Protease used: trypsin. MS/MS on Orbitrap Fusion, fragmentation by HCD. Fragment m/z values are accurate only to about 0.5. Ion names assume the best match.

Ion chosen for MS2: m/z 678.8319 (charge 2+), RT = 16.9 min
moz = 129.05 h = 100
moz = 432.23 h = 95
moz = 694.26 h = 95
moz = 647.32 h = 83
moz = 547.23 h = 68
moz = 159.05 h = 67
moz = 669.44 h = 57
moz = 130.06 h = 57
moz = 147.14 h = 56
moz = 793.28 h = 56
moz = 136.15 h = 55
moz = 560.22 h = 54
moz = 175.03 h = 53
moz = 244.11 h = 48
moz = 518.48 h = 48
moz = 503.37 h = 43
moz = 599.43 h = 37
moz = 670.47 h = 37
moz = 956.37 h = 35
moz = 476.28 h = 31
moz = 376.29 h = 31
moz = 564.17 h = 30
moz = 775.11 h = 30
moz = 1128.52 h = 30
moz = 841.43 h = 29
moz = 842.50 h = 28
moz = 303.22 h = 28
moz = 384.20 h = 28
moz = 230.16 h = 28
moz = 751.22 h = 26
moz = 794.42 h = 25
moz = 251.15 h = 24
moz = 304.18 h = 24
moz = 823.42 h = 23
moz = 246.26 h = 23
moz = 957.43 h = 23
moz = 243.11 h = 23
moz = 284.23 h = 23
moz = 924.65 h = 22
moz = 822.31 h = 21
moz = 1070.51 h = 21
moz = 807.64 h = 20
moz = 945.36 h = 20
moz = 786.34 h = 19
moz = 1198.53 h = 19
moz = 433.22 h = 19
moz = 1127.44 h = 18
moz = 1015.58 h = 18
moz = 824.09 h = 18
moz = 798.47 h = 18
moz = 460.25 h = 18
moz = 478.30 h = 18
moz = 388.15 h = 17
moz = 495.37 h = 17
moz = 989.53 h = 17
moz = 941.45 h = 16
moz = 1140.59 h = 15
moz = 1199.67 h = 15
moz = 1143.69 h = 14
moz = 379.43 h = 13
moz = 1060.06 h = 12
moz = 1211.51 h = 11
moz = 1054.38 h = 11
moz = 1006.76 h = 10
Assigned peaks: 147.14 is y1 +K, 303.22 is y2 +R, 432.23 is y3 +E, 547.23 is y4 +N(+0.98), 694.26 is y5 +F, 793.28 is y6 +V, 956.37 is y7 +Y, 1070.51 is y8 +N, 1127.44 is y9 +G, 1198.53 is y10 +A, 159.05 is b2 +SA, 230.16 is b3 +A, 564.17 is b6 +GNY, 1054.38 is b10, 129.05 is y1-H2O, 384.20 is b5-NH3, 669.44 is prec-H2O++, 136.15 is imm. Y, 433.22 is y3 13C, 794.42 is y6 13C, 957.43 is y7 13C, 1199.67 is y10 13C
Rank 1: SAAGNYVFN(+0.98)ERK
Confidence in the match: fairly confident
Could also be: SAAGNYVFNER(+0.98)K - doubtful
Formula: C59H89N17O20
Share of listed intensity explained: 45%
Bonds covered: 10 of 11
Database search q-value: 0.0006
Precursor neutral mass: 1355.649 Da
Residues the ladder does not order: S1-A2